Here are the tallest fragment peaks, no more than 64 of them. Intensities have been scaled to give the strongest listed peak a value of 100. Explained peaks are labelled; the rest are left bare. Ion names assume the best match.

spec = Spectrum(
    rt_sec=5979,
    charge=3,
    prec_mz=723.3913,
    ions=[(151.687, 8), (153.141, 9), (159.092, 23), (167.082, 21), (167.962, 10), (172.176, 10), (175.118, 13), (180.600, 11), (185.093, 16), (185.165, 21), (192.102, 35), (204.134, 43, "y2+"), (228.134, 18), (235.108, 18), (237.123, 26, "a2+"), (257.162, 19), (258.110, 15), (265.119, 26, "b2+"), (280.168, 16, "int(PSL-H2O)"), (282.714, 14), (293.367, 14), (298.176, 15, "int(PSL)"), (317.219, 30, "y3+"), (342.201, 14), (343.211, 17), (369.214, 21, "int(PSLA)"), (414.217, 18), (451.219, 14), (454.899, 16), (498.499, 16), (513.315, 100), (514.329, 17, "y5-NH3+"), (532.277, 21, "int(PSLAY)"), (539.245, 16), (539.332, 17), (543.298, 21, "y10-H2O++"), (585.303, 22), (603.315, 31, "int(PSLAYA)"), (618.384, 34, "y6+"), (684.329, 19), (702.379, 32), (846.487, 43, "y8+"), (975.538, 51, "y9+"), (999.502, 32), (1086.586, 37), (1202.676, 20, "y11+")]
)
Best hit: YTPSLAYAVVQELDSTILGK
ID confidence: 90%
Modified residues: none; Molecular formula: C99H158N22O32; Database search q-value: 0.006; Neutral mass: 2167.152 Da

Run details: The enzyme used for digestion was trypsin. Fragmentation used: HCD.